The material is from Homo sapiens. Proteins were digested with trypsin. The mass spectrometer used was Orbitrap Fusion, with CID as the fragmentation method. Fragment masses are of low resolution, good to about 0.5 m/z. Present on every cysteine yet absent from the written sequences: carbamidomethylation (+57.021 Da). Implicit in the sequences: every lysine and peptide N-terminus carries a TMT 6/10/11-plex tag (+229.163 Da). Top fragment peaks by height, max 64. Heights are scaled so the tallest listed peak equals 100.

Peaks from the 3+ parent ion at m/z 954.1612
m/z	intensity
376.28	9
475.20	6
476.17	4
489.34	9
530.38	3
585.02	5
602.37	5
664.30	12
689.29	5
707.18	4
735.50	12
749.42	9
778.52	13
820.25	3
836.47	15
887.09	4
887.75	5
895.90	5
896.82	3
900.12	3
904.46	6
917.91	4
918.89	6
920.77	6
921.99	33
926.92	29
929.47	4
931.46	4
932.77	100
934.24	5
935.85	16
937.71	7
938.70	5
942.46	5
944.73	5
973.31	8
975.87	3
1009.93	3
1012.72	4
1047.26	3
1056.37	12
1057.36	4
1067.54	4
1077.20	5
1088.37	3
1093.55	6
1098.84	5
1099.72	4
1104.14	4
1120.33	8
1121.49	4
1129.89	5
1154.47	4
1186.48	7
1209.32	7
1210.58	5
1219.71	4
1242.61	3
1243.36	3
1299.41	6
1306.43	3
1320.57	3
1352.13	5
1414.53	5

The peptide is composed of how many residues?
A total of 21 residues.

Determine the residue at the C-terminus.
Lysine, written K.

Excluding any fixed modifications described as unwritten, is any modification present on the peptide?
Yes, the following: oxidation on M15.

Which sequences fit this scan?
1) STMDNPTTTQYASLM(ox)HSFILK [secure]

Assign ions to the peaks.
y1 = 376.28; y2 = 489.34; y3 = 602.37; b4 = 664.30; b11++ = 735.50; y4 = 749.42; y5 = 836.47; b15-H2O++ or b15-NH3++ = 935.85; b17++ = 1056.37; b19++ = 1186.48

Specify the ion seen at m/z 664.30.
What appears at m/z 664.30 is b4, namely the first 4 residues (STMD), charge 1+.